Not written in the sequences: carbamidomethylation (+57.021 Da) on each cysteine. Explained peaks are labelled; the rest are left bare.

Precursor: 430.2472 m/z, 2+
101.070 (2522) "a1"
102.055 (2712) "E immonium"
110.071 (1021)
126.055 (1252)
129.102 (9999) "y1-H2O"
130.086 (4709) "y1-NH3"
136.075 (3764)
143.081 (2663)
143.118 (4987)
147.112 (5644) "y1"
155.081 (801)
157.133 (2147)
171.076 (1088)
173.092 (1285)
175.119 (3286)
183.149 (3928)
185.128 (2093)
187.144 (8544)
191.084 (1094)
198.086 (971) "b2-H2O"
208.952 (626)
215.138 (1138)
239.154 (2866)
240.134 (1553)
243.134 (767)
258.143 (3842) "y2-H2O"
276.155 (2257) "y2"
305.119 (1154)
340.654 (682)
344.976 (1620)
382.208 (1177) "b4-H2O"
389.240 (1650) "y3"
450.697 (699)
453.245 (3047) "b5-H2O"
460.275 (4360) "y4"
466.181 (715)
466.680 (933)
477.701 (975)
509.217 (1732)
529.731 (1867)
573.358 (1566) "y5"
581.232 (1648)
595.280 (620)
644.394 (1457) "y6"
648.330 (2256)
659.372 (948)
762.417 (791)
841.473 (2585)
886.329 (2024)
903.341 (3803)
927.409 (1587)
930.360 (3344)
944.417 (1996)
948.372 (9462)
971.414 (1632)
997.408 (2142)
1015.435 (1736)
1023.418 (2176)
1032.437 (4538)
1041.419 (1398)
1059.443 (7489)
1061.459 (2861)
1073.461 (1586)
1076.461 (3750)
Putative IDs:
1) QSALALEK (prob. 99%)
Modifications: none; Chemical formula: C37H66N10O13; Calculated monoisotopic mass: 858.4811 Da; Bonds covered: 6 of 7; Protein: 4Fe-4S ferredoxin-type domain-containing protein (HMPREF9195_02062, A0AA87TFS3); Position in protein: 635-642; Precursor neutral mass: 858.480 Da; Residues the ladder does not order: Q1-S2

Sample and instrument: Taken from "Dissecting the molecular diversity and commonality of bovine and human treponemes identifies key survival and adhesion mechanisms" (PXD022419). The protein sample was treated with trypsin for digestion. The peptides were measured on Q Exactive.